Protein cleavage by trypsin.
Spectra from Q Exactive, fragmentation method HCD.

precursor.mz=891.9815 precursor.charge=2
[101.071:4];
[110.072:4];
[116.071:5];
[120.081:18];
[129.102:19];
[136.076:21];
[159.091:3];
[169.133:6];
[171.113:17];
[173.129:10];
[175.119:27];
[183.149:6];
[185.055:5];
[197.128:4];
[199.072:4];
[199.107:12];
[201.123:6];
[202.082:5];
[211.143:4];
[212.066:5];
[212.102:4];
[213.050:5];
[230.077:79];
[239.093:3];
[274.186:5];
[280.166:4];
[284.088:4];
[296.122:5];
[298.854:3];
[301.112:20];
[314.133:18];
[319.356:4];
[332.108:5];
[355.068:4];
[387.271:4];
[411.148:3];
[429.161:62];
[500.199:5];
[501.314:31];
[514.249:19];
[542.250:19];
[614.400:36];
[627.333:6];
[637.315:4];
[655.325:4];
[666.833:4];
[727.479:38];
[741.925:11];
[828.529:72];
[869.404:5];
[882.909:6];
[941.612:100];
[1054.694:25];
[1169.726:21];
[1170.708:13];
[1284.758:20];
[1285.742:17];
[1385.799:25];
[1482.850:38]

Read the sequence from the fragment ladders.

The 2+ precursor ion, m/z 891.9815, has neutral mass 1781.948 Da.

y series, C-terminal residue first, counted from water plus a proton (19.018):
y1 175.119: +156.101 = R
y2 274.186: +99.067 = V
y3 387.271: +113.085 = L/I
y4 501.314: +114.043 = N
y5 614.400: +113.086 = L/I
y6 727.479: +113.079 = L/I
y7 828.529: +101.050 = T
y8 941.612: +113.083 = L/I
y9 1054.694: +113.082 = L/I
y10 1169.726: +115.032 = D
y11 1284.758: +115.032 = D
y12 1385.799: +101.041 = T
y13 1482.850: +97.051 = P
From the last y ion up to MH+: 300.11 = possibly H + Y, or N + W

From a start of one proton (1.007), the b ions read from the N-terminal end:
b2 230.077: +229.070 = possibly D + N
b3 301.112: +71.035 = A

What the steps support is <229.070>APTDDLLTLLNLVR; they leave the rest open. Mass does not tell L from I, so L stands for either.

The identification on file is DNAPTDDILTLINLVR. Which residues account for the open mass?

The gap of 229.070 is DN, calculated 229.070.
Whole peptide: calculated 1781.952 Da, measured 1781.948.

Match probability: 99%
Marked peaks: int. PT-28 = 171.113; y1 = 175.119; int. PT = 199.107; a2 = 202.082; b2-18 = 212.066; b2-17 = 213.050; b2 = 230.077; y2 = 274.186; b3-17 = 284.088; int. PTD-18 = 296.122; b3 = 301.112; int. PTD = 314.133; int. TDD = 332.108; y3 = 387.271; int. PTDD = 429.161; y4 = 501.314; y5 = 614.400; int. PTDDIL = 655.325; y6 = 727.479; y13(2+) = 741.925; y7 = 828.529; y8 = 941.612; y9 = 1054.694; y10 = 1169.726; y11 = 1284.758; y12 = 1385.799; y13 = 1482.850